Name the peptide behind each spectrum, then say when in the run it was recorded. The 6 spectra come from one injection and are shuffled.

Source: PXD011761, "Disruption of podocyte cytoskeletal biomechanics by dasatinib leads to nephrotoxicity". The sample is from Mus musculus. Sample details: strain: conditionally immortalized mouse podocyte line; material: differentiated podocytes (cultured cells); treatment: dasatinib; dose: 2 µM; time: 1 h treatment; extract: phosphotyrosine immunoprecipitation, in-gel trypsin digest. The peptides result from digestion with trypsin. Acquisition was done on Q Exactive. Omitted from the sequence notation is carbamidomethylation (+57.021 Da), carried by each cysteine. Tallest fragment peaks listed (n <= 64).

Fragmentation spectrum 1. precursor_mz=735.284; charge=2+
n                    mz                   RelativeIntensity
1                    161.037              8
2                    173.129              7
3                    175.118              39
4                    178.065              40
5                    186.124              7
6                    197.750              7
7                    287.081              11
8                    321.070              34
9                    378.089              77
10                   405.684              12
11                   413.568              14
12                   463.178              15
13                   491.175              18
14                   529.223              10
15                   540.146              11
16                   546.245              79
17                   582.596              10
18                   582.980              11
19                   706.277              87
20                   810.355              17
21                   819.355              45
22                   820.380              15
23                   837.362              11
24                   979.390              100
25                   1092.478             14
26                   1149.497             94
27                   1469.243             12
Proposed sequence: CCGLCICPCNR [99%]
Fragment ions: y1 (175.118), b2 (321.070), b3 (378.089), a4 (463.178), b4 (491.175), y4-NH3 (529.223), y4 (546.245), y5 (706.277), y6 (819.355), y7 (979.390), y8 (1092.478), y9 (1149.497)
Elution time: 75.1 minutes

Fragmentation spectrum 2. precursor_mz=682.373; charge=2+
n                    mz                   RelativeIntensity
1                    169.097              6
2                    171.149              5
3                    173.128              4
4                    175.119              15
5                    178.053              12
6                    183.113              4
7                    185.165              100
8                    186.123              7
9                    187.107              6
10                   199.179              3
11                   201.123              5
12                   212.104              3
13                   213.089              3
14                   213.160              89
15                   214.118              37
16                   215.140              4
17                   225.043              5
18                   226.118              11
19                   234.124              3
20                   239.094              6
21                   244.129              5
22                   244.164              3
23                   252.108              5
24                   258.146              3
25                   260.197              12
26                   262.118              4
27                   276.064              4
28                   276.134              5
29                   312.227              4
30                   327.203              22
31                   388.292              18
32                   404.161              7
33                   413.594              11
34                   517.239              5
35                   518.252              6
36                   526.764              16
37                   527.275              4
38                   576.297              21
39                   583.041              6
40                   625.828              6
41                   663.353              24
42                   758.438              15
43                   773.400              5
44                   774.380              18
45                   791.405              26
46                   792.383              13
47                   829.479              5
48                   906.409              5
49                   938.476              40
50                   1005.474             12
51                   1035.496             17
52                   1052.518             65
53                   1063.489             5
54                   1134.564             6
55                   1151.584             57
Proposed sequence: LVVNFQCDKLK [99%]
Fragment ions: a2 (185.165), internal VN-CO (186.123), b2 (213.160), internal VN (214.118), internal NF-CO (234.124), internal DK (244.129), y2 (260.197), internal NF (262.118), internal CD (276.064), internal FQ (276.134), b3 (312.227), y3 (388.292), internal CDK (404.161), y8-NH3 2+ (518.252), y8 2+ (526.764), y9 2+ (576.297), y10 2+ (625.828), y5 (663.353), y6-H2O (773.400), y6-NH3 (774.380), y6 (791.405), y7 (938.476), y8-NH3 (1035.496), y8 (1052.518), y9-NH3 (1134.564), y9 (1151.584)
Elution time: 92.3 minutes

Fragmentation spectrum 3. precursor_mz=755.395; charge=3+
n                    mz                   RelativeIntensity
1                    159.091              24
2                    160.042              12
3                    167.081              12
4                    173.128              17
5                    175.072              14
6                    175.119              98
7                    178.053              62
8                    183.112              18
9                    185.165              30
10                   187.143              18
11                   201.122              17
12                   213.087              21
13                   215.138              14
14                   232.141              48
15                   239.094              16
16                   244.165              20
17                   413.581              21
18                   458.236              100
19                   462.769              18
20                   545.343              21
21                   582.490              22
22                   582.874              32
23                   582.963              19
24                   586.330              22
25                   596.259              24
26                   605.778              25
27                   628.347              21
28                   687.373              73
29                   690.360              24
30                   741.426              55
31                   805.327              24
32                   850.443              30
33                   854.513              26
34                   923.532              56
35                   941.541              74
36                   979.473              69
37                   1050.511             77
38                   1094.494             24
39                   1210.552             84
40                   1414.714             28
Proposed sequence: QRLETILSLCAEYTKPEGR [99%]
Fragment ions: internal LS-CO (173.128), y1 (175.119), internal LS-H2O (183.112), internal TI-CO (187.143), internal LS (201.122), internal TI (215.138), y2 (232.141), y4 (458.236), b8-NH3 2+ (462.769), y5 (586.330), y10 2+ (605.778), b5 (628.347), y6 (687.373), b6 (741.426), y7 (850.443), b7 (854.513), b8-H2O (923.532), b8 (941.541), y8 (979.473), y9 (1050.511), y10 (1210.552), b12 (1414.714)
Elution time: 128.5 minutes

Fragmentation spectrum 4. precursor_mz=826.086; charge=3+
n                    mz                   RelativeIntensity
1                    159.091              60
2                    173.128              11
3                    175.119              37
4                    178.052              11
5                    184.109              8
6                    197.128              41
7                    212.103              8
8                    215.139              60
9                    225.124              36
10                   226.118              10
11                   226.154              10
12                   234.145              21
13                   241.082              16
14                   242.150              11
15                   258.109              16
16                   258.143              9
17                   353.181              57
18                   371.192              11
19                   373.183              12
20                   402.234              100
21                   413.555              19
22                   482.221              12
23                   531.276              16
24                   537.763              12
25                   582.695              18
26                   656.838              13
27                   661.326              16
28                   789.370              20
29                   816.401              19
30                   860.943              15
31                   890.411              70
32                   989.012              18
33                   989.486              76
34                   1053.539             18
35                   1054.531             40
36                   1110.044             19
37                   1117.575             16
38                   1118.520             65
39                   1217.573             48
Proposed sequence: ELQESGLIFNKVEVTEEEPASK [99%]
Fragment ions: a2 (215.139), b2-H2O (225.124), y2 (234.145), internal LQ (242.150), internal QE (258.109), internal SGL (258.143), b3-H2O (353.181), b3 (371.192), y4 (402.234), b4-H2O (482.221), y5 (531.276), y7 (789.370), y8 (890.411), y18 2+ (989.012), y9 (989.486), y19 2+ (1053.539), y20 2+ (1117.575), y10 (1118.520), y11 (1217.573)
Elution time: 138.2 minutes

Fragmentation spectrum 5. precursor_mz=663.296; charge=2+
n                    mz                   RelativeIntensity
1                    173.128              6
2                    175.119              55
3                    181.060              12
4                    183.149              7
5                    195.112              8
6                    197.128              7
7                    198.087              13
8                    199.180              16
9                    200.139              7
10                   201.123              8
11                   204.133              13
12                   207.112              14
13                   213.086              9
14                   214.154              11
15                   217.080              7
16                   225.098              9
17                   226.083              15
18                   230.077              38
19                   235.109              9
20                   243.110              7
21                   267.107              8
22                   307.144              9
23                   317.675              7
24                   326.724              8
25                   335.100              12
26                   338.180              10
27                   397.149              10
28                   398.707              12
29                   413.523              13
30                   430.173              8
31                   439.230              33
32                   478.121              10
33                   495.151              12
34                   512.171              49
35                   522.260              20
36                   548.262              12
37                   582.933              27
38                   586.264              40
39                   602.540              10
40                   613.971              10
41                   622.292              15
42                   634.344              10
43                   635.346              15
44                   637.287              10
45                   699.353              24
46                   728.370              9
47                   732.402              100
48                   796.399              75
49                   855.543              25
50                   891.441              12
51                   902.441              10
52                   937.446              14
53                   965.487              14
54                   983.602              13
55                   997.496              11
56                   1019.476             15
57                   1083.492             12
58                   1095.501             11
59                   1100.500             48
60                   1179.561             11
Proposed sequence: QNGDDPLM(+15.99)TYR [99%]
Fragment ions: y1 (175.119), b2-H2O (225.098), b2-NH3 (226.083), b2 (243.110), y2 (338.180), b4-H2O (397.149), y6 2+ (398.707), y3 (439.230), b5-H2O (512.171), y4 (586.264), internal PLM(+15.99)TY (622.292), y5 (699.353), y6-CH4SO (732.402), y6 (796.399), y9-CH4SO (1019.476), y9 (1083.492)
Elution time: 64.7 minutes

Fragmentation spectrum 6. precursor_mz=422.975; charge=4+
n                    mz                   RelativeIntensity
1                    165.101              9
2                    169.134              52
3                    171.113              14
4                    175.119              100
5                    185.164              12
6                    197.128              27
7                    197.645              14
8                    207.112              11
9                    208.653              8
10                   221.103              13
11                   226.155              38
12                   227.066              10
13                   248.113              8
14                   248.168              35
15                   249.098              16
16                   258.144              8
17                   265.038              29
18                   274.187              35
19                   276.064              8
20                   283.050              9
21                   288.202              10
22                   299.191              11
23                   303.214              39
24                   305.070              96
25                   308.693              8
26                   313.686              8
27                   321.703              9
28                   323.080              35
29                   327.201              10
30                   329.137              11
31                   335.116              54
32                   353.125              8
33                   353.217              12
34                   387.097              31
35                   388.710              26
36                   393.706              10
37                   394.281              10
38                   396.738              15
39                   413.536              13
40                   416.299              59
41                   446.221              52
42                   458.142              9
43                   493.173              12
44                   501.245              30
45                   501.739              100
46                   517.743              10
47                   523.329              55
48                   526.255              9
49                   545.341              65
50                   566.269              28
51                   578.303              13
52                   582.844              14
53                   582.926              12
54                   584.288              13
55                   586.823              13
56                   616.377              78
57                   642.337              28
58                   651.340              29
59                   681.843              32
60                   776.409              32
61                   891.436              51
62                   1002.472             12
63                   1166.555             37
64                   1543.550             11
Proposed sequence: TPKPVFQDCAEIKR [99%]
Fragment ions: internal PV-CO (169.134), a2 (171.113), y1 (175.119), internal PV (197.128), y3 2+ (208.653), internal PK (226.155), internal DC (276.064), y2 (303.214), y5 2+ (308.693), b3 (327.201), y6 2+ (388.710), y3 (416.299), y7 2+ (446.221), y8-H2O 2+ (501.245), y8-NH3 2+ (501.739), b5 (523.329), y4 (545.341), y5 (616.377), y11 2+ (681.843), y6 (776.409), y7 (891.436), y8-NH3 (1002.472), y9 (1166.555)
Elution time: 50.6 minutes